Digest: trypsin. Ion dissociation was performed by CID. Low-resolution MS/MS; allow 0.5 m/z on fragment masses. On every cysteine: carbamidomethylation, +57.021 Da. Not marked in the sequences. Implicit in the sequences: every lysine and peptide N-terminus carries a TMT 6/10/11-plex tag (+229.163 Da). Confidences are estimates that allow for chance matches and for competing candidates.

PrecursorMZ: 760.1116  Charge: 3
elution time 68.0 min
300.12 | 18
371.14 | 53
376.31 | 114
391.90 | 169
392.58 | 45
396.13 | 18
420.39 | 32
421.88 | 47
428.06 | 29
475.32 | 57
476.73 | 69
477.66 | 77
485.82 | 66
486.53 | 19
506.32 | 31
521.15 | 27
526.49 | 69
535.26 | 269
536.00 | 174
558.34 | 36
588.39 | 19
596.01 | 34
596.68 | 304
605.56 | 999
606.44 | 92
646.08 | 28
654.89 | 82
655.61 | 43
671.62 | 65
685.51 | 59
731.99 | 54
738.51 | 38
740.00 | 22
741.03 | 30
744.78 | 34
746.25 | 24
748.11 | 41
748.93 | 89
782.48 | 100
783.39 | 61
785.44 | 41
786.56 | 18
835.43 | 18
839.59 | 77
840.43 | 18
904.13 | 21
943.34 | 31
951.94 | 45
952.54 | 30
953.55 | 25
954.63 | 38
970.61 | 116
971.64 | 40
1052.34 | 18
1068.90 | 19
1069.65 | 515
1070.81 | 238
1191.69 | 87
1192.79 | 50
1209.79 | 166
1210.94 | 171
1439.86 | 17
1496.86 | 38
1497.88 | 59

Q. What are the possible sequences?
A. TLNINGQVPTGDGPPLVK
How sure: 99%

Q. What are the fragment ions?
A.
376.31: y(1)
391.90: y(5)^2+
420.39: y(6)^2+
475.32: y(2)
506.32: y(8)^2+
535.26: b(8)^2+
558.34: b(3)
596.68: y(10)-H2O^2+ or y(10)-NH3^2+
605.56: y(10)^2+
654.89: y(11)^2+
685.51: y(4)
738.51: y(13)-H2O^2+
740.00: b(13)-H2O^2+
748.93: b(13)^2+
782.48: y(5)
783.39: y(5) M+1
785.44: b(5)
786.56: b(5) M+1
839.59: y(6)
840.43: y(6) M+1
954.63: y(7)
970.61: b(7)
971.64: b(7) M+1
1069.65: b(8)
1070.81: b(8) M+1
1191.69: y(10)-H2O
1192.79: y(10)-H2O M+1
1209.79: y(10)
1439.86: b(12)
1496.86: b(13)

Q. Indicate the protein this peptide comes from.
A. Protein 4.1 (Epb41, P48193, Mus musculus), residues 710 to 727.

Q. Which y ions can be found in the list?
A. y1, y2, y4, y5, y6, y7, y8, y10 and y11.